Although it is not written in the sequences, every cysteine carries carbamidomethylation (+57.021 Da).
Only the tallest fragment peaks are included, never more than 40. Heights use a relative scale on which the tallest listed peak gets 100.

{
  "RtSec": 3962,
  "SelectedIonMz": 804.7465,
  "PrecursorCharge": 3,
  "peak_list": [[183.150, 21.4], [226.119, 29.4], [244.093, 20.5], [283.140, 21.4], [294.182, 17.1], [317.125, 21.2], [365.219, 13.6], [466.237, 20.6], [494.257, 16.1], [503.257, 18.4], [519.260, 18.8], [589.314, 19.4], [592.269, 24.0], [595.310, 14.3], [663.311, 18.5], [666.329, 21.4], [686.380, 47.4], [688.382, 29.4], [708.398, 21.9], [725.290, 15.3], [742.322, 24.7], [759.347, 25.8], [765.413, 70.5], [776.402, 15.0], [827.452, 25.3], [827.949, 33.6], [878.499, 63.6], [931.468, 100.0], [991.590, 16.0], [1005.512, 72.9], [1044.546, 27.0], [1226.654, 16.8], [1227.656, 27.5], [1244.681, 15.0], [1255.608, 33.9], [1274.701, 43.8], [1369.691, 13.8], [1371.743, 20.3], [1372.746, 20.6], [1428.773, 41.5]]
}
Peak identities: 519.26 (y4); 666.33 (y5 +F); 1005.51 (y8 +PIE); 503.26 (y8^2+); 1255.61 (y10 +SY); 589.31 (b5); 688.38 (b6 +V); 931.47 (b8 +QD); 466.24 (b8^2+); 1044.55 (b9 +I); 1244.68 (b11 +IS); 494.26 (y8-H2O^2+); 1226.65 (b11-H2O); 1227.66 (b11-NH3)
Top candidate: VRDFAVQDIISYPIEFGWEK
Confidence: 90%
Cleavages seen: 9 of 19
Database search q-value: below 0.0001
From protein: Uncharacterized protein (FUG_LOCUS511931, A0A2H3H8F9)
Position in protein: 387-406
Organism: Gibberella zeae
Stretches of unproven order: V1-A5, Q7-D8, P13-E15, G17-K20

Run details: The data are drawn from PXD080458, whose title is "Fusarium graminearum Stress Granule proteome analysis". The sample analysed here came from Fusarium graminearum. The sample: extract: stress granule-enriched fraction. The digest was prepared with trypsin. Acquisition was done on Q Exactive.